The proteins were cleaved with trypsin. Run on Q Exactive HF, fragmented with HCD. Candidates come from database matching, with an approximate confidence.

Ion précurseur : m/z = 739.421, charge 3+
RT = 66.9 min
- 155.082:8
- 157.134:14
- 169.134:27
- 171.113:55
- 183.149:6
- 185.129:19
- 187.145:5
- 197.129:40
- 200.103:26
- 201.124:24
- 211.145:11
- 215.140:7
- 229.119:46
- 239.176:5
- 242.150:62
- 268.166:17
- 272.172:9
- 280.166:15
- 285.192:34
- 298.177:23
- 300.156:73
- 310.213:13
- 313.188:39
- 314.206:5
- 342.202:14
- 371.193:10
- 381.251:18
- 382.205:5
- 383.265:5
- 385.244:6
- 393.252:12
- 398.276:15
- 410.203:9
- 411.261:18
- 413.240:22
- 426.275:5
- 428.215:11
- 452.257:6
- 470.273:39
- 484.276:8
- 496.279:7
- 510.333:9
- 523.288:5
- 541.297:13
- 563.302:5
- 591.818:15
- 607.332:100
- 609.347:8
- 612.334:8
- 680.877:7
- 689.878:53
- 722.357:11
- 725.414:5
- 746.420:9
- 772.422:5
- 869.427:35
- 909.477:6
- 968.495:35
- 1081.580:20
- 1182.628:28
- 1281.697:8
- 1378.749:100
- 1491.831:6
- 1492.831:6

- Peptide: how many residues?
  The peptide has 21 residues.

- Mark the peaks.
  int(AL-CO) 157.134, int(PV-CO) 169.134, b2 171.113, int(LP-CO) 183.149, int(AL) 185.129, int(TL-CO) 187.145, int(PV) 197.129, int(GAA) 200.103, int(VT) 201.124, int(LP) 211.145, int(TL) 215.140, int(LD) 229.119, b3 242.150, y2 272.172, int(PVT-H2O) 280.166, a4 285.192, int(PVT) 298.177, int(ALD) 300.156, int(LPV) 310.213, b4 313.188, int(VTL) 314.206, int(LDL) 342.202, int(AALD) 371.193, int(ALPV) 381.251, a5 398.276, int(LPVT) 411.261, int(ALDL) 413.240, b5 426.275, y4-H2O 452.257, y4 470.273, int(PVTLV) 510.333, b6-H2O 523.288, b6 541.297, y10^2+ 591.818, y5 607.332, y12-H2O^2+ 680.877, y12^2+ 689.878, y6 722.357, b8 725.414, y13^2+ 746.420, y7 869.427, y8 968.495, y9 1081.580, y10 1182.628, y11 1281.697, y12 1378.749, y13 1491.831, y13 M+1 1492.831

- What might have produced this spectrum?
  - LGAALDLALPVTLVFDHPTPR [very strong]

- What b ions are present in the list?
  b2, b3, b4, b5, b6 and b8.

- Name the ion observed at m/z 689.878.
  The annotation at m/z 689.878 is y12^2+, which stands for the last 12 residues (PVTLVFDHPTPR), charge 2+.